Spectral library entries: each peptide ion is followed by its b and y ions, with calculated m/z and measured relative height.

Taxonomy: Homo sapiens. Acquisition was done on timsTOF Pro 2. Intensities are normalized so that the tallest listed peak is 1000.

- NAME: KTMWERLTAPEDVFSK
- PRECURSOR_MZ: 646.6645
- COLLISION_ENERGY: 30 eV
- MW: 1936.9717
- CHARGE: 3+
234.1448 827 "y_2"
381.2133 680 "y_3"
411.2056 640 "y_7++"
480.2816 800 "y_4"
547.2697 867 "b_4"
559.2948 1000 "b_9++"
631.8406 894 "y_11++"
696.3619 720 "y_12++"
729.8560 773 "b_12++"
779.3901 720 "b_13++"
789.4016 833 "y_13++"
821.4039 360 "y_7"
852.9243 673 "b_14++"
854.9218 613 "y_14++"
892.4411 313 "y_8"
896.4404 500 "b_15++"
905.4456 606 "y_15++"

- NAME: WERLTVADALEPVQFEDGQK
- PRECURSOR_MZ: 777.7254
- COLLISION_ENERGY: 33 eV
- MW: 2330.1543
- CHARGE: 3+
393.2189 308 "b_6++"
426.1983 410 "y_7++"
486.2509 604 "b_8++"
521.7695 519 "b_9++"
524.2589 957 "y_9++"
578.3115 356 "b_10++"
585.3143 271 "b_4"
588.7802 385 "y_10++"
642.8328 379 "b_11++"
645.3223 299 "y_11++"
686.3621 128 "b_5"
691.3591 367 "b_12++"
723.3308 350 "y_6"
740.8934 319 "b_13++"
785.4305 345 "b_6"
851.3894 410 "y_7"
856.4676 319 "b_7"
950.4578 231 "y_8"
971.4945 63 "b_8"
1042.5316 456 "b_9"
1047.5105 1000 "y_9"
1155.6157 191 "b_10"
1176.5531 197 "y_10"
1284.6583 148 "b_11"

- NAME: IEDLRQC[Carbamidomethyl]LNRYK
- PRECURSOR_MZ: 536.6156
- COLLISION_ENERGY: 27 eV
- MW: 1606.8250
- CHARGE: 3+
314.1767 442 "b_5++"
358.1609 471 "b_3"
491.2504 602 "y_7++"
569.3009 680 "y_8++"
580.3202 543 "y_4"
625.8430 1000 "y_9++"
683.3564 646 "y_10++"
693.4042 262 "y_5"
747.8777 330 "y_11++"
1028.5193 505 "b_8"

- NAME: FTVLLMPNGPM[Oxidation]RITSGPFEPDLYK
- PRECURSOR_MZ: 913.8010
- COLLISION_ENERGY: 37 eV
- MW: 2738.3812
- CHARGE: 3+
310.1761 435 "y_2"
348.1918 336 "b_3"
456.2291 366 "y_7++"
461.2758 556 "b_4"
504.7555 457 "y_8++"
574.3599 379 "b_5"
635.3399 388 "y_5"
705.4004 427 "b_6"
764.3825 409 "y_6"
794.4229 198 "b_14++"
912.4535 504 "y_16++"
914.9761 1000 "b_17++"
916.4961 302 "b_8"
973.5176 211 "b_9"
1008.5037 99 "y_8"
1018.0013 936 "y_18++"
1053.0315 621 "b_19++"
1065.5251 306 "y_9"
1083.5216 526 "y_19++"
1140.0636 267 "y_20++"
1152.5571 293 "y_10"
1196.6056 590 "y_21++"
1246.1398 556 "y_22++"
1253.6049 259 "y_11"

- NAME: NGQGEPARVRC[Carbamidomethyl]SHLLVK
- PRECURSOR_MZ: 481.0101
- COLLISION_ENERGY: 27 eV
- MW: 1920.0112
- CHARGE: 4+
246.1812 475 "y_2"
300.1302 639 "b_3"
359.2653 589 "y_3"
472.3493 416 "y_4"
533.2811 648 "b_10++"
609.4083 431 "y_5"
654.2842 847 "b_7"
718.4194 599 "y_12++"
725.3419 1000 "b_13++"
782.9407 490 "y_13++"
811.4514 505 "y_14++"

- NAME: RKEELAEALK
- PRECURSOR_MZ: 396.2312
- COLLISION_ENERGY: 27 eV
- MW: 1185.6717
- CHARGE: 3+
260.1969 1000 "y_2"
331.2340 549 "y_3"
364.2085 709 "b_6++"
460.2766 396 "y_4"
520.7904 615 "b_9++"
531.3137 143 "y_5"
543.2885 313 "b_4"
644.3978 220 "y_6"
656.3726 302 "b_5"
856.4523 291 "b_7"
927.4894 379 "b_8"

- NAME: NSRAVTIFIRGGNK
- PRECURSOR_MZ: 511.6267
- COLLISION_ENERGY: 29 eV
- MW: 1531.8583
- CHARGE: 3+
261.1557 82 "y_2"
264.6481 82 "b_5++"
315.1719 197 "b_6++"
318.1772 104 "y_3"
322.6956 102 "y_6++"
358.1833 87 "b_3"
371.7140 82 "b_7++"
375.1987 124 "y_4"
396.2298 151 "y_7++"
429.2205 163 "b_4"
445.2481 94 "b_8++"
452.7718 243 "y_8++"
501.7902 34 "b_9++"
503.2956 218 "y_9++"
528.2889 623 "b_5"
531.2997 244 "y_5"
552.8298 93 "y_10++"
579.8408 95 "b_10++"
588.3484 86 "y_11++"
608.3515 98 "b_11++"
629.3365 1000 "b_6"
636.8622 286 "b_12++"
644.3839 373 "y_6"
666.3989 99 "y_12++"
693.8837 566 "b_13++"
709.9150 86 "y_13++"
742.4206 498 "b_7"
791.4523 207 "y_7"
889.4890 154 "b_8"
904.5363 238 "y_8"
1002.5731 112 "b_9"
1005.5840 74 "y_9"
1272.7172 41 "b_12"

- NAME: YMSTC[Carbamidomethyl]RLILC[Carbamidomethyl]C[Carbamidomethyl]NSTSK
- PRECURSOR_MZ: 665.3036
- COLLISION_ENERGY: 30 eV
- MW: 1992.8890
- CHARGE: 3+
295.1111 353 "b_2"
428.6680 533 "y_7++"
456.7069 502 "b_7++"
513.2490 582 "b_8++"
536.2675 353 "y_5"
569.7910 450 "b_9++"
676.3447 322 "y_11++"
696.2981 218 "y_6"
756.3600 221 "y_12++"
806.8839 478 "y_13++"
850.3998 1000 "y_14++"
856.3287 543 "y_7"
880.8830 256 "b_14++"
912.4066 308 "b_7"
915.9201 457 "y_15++"
969.4128 170 "y_8"
1025.4907 104 "b_8"
1195.5809 204 "y_10"

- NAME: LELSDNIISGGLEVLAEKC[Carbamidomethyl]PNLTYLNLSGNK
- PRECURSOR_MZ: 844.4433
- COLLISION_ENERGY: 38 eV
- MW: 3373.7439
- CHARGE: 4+
243.1339 212 "b_2"
318.1772 297 "y_3"
373.2138 546 "y_7++"
405.2092 437 "y_4"
443.2500 276 "b_4"
454.7455 631 "y_8++"
505.2693 331 "y_9++"
518.2933 341 "y_5"
558.2770 75 "b_5"
561.8113 382 "y_10++"
632.3362 563 "y_6"
667.3591 474 "y_12++"
672.3199 573 "b_6"
745.4203 553 "y_7"
747.3745 454 "y_13++"
785.4039 553 "b_7"
811.4219 536 "y_14++"
875.9432 669 "y_15++"
898.4880 433 "b_8"
908.4836 785 "y_8"
911.4618 761 "y_16++"
968.0038 1000 "y_17++"
985.5201 314 "b_9"
1009.5313 570 "y_9"
1017.5381 420 "y_18++"
1021.5273 300 "b_19++"
1042.5415 191 "b_10"
1082.0593 532 "y_19++"
1099.5630 171 "b_11"
1122.6154 188 "y_10"
1127.0752 242 "b_21++"
1138.6014 82 "y_20++"
1167.1121 406 "y_21++"
1212.6471 205 "b_12"
1234.1411 205 "b_23++"
1236.6583 229 "y_11"
1239.1389 273 "y_23++"
1295.6809 150 "y_24++"
1315.6727 249 "b_24++"
1333.7111 72 "y_12"
1341.6897 167 "b_13"
1440.7581 157 "b_14"
1493.7417 140 "y_13"
1553.8422 174 "b_15"

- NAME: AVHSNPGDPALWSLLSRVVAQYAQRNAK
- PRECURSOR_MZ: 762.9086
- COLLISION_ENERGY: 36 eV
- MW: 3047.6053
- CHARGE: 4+
218.1499 425 "y_2"
308.1717 77 "b_3"
389.6776 668 "b_8++"
473.7225 177 "b_10++"
509.2467 514 "b_5"
616.3525 591 "y_5"
663.3209 514 "b_7"
687.3896 552 "y_6"
702.3970 1000 "y_12++"
745.9130 486 "y_13++"
778.3478 497 "b_8"
802.4550 713 "y_14++"
850.4530 431 "y_7"
858.9970 646 "y_15++"
902.5131 613 "y_16++"
946.4377 530 "b_10"
995.5527 348 "y_17++"
1000.5392 442 "b_19++"
1052.0947 823 "y_18++"
1059.5217 453 "b_11"
1087.6133 547 "y_19++"
1136.1396 326 "y_20++"
1148.6171 585 "y_10"
1270.6903 580 "y_23++"

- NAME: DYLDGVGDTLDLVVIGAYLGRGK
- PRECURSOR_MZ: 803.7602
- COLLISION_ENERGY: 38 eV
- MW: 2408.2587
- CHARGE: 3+
279.0975 414 "b_2"
392.1816 243 "b_3"
411.2350 350 "y_8++"
417.2568 194 "y_4"
507.2086 278 "b_4"
517.3113 382 "y_10++"
530.3409 295 "y_5"
564.2300 102 "b_5"
566.8455 288 "y_11++"
623.3875 149 "y_12++"
663.2985 385 "b_6"
680.9010 104 "y_13++"
693.4042 248 "y_6"
720.3199 203 "b_7"
737.4431 206 "y_14++"
764.4413 221 "y_7"
787.9669 236 "y_15++"
821.4628 122 "y_8"
835.3469 114 "b_8"
845.4803 275 "y_16++"
873.9911 1000 "y_17++"
923.5253 444 "y_18++"
934.5469 119 "y_9"
936.3945 151 "b_9"
952.0360 521 "y_19++"
1009.5495 377 "y_20++"
1033.6152 146 "y_10"
1049.4786 189 "b_10"
1066.0916 300 "y_21++"
1132.6837 256 "y_11"
1245.7678 201 "y_12"
1360.7947 102 "y_13"

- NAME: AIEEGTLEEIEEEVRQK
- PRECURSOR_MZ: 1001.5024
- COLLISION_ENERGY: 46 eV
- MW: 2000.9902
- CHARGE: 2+
431.2725 538 "y_3"
659.3835 1000 "y_5"
843.4094 490 "b_8"
1030.5527 472 "y_8"
1159.5953 727 "y_9"
1288.6379 755 "y_10"